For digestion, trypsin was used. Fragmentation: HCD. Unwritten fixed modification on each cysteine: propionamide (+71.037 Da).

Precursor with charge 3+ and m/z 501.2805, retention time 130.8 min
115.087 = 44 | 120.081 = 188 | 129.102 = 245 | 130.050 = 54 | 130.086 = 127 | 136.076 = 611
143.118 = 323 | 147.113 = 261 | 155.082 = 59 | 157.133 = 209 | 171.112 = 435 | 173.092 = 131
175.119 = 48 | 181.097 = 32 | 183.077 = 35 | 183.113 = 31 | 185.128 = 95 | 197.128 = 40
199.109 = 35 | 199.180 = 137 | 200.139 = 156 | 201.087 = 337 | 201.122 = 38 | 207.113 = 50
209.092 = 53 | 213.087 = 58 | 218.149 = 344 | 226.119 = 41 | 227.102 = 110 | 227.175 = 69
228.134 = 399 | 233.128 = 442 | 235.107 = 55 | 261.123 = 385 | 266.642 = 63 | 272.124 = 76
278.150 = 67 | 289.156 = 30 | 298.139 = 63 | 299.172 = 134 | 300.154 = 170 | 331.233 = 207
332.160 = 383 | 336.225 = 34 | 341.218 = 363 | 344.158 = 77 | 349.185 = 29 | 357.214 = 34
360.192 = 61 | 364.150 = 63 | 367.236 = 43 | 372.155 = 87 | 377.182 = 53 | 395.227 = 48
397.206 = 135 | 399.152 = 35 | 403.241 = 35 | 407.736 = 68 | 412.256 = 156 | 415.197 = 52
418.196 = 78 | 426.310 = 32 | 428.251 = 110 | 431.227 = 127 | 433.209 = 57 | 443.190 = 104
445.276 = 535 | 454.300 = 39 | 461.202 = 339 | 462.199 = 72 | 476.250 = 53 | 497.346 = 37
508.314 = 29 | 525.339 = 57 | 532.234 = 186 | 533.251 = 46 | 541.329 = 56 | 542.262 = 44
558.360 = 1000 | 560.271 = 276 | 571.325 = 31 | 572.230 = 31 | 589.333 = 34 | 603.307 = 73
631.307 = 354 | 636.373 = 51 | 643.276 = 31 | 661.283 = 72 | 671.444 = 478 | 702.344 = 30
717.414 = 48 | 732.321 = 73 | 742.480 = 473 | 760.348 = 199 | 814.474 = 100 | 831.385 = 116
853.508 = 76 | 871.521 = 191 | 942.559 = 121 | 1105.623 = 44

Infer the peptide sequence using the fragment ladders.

Taking the precursor at m/z 501.2805 with its charge of 3+, we get a neutral mass of 1500.820 Da.

Stepping through the y ions from the C-terminus, beginning from water plus a proton (19.018):
y1 147.113: +128.095 = K
y2 218.149: +71.036 = A
y3 331.233: +113.084 = L/I
y4 445.276: +114.043 = N
y5 558.360: +113.084 = L/I
y6 671.444: +113.084 = L/I
y7 742.480: +71.036 = A
y8 871.521: +129.041 = E
y9 942.559: +71.038 = A
y10 1105.623: +163.064 = Y
MH+ minus the last y ion: 396.20 = residues left unassigned

b series, reading in from the N-terminus, initial value a proton (1.007):
b2 171.112: +170.105 = a gap that fits A + V, or G + L/I (order open)
b3 300.154: +129.042 = E
b4 397.206: +97.052 = P
b5 560.271: +163.065 = Y
b6 631.307: +71.036 = A
b7 760.348: +129.041 = E
b8 831.385: +71.037 = A

Result: [170.105 Da]EPYAEALLNLAK, incomplete where a mass is shown. Read L as L or I.

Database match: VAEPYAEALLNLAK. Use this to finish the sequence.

- VA: calculated 170.106, observed 170.105
Total: 1500.819 Da calculated, 1500.820 Da from the precursor.

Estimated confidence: 99%
Marked peaks: {"y1-H2O": 129.102, "y1-NH3": 130.086, "immonium Y": 136.076, "a2": 143.118, "y1": 147.113, "internal AL-CO": 157.133, "b2": 171.112, "internal AE-CO": 173.092, "internal AE-H2O": 183.077, "internal AL": 185.128, "internal EP-CO": 199.109, "internal LL-CO": 199.180, "y2-H2O": 200.139, "internal AE": 201.087, "y2-NH3": 201.122, "internal YA-CO": 207.113, "internal EP-H2O": 209.092, "y2": 218.149, "internal EP": 227.102, "internal LL": 227.175, "internal LN": 228.134, "internal PY-CO": 233.128, "internal YA": 235.107, "internal PY": 261.123, "internal AEA": 272.124, "internal AEP": 298.139, "internal NLA": 299.172, "b3": 300.154, "y3": 331.233, "internal PYA": 332.160, "y6++": 336.225, "internal LLN": 341.218, "internal YAE": 364.150, "b4": 397.206, "internal ALLN": 412.256, "y4-NH3": 428.251, "y4": 445.276, "internal LLNL": 454.300, "internal AEPY": 461.202, "y5-NH3": 541.329, "b5-H2O": 542.262, "y5": 558.360, "b5": 560.271, "b6": 631.307, "y6": 671.444, "y7": 742.480, "b7": 760.348, "b8": 831.385, "y8-H2O": 853.508, "y8": 871.521, "y9": 942.559, "y10": 1105.623}